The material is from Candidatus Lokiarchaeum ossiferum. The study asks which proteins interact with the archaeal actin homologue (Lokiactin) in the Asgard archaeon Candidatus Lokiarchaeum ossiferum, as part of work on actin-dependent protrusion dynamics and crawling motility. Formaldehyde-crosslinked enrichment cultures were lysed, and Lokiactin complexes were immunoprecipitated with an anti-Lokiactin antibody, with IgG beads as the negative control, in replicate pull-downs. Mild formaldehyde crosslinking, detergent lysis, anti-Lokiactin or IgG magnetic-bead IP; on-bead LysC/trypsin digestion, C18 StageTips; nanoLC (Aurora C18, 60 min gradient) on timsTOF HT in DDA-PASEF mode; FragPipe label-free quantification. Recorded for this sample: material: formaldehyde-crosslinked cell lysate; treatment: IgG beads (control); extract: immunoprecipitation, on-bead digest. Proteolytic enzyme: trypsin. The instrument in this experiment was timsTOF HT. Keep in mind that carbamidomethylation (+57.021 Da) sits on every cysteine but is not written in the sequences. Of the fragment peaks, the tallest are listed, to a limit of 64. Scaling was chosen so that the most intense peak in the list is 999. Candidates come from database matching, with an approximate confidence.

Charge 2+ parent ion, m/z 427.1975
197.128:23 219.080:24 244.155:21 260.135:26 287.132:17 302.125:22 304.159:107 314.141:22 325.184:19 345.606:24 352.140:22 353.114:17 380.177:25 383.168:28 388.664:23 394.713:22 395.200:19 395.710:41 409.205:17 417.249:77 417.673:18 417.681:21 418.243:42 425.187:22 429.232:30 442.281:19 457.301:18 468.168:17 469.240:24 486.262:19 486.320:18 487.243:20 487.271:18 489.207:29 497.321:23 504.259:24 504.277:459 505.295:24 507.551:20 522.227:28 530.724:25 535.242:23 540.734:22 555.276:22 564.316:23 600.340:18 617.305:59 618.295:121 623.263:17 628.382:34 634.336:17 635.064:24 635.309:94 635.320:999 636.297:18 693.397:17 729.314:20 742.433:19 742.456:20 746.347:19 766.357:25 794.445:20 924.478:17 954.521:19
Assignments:
- 304.16: y2
- 417.25: y3
- 504.28: y4
- 635.32: y5
- 766.36: y6
- 219.08: b2
- 287.13: y2-NH3
- 486.26: y4-H2O
- 487.24: y4-NH3
- 617.31: y5-H2O
- 618.30: y5-NH3
Leading candidate: SMMSLER (prob. 99%)
Calculated monoisotopic mass: 852.3834 Da
Backbone bonds with an ion: 5 of 6
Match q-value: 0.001
Source protein: 4Fe-4S ferredoxin-type domain-containing protein (NEF87_001208, A0ABY6HN34)
Location: 529-535
Observed mass: 852.380 Da